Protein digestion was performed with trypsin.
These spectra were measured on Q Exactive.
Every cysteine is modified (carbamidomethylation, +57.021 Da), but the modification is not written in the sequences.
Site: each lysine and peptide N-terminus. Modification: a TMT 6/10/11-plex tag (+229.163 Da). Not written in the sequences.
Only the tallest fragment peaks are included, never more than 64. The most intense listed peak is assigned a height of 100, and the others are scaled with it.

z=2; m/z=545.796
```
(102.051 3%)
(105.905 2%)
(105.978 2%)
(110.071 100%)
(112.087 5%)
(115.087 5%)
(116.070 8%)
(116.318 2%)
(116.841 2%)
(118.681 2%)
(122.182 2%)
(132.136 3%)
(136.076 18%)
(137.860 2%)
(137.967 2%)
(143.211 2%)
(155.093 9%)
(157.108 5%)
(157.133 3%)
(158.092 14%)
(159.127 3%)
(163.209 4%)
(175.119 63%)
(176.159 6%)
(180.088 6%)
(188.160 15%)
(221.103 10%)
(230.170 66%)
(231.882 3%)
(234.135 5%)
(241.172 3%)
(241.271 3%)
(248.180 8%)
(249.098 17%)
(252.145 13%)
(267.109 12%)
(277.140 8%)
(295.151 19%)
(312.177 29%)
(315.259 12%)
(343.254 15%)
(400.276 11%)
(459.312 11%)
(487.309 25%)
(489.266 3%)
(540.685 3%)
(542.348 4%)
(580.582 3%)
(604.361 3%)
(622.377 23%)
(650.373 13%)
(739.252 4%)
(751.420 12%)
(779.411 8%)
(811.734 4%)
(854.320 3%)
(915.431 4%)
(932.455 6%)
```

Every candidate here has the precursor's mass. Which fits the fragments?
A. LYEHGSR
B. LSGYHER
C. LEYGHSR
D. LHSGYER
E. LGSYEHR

E

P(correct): 0.98
Ion assignments: 110.071 is immonium H, 230.170 is cleaved tag, 175.119 is y1, 312.177 is y2, 487.309 is b3, 622.377 is a4, 295.151 is y2-NH3, 136.076 is immonium Y, 249.098 is internal EH-H2O, 343.254 is b1, 158.092 is y1-NH3, 650.373 is b4, 267.109 is internal EH, 751.420 is a5, 315.259 is a1, 400.276 is b2, 459.312 is a3, 779.411 is b5, 157.108 is y1-H2O, 112.087 is immonium R-NH3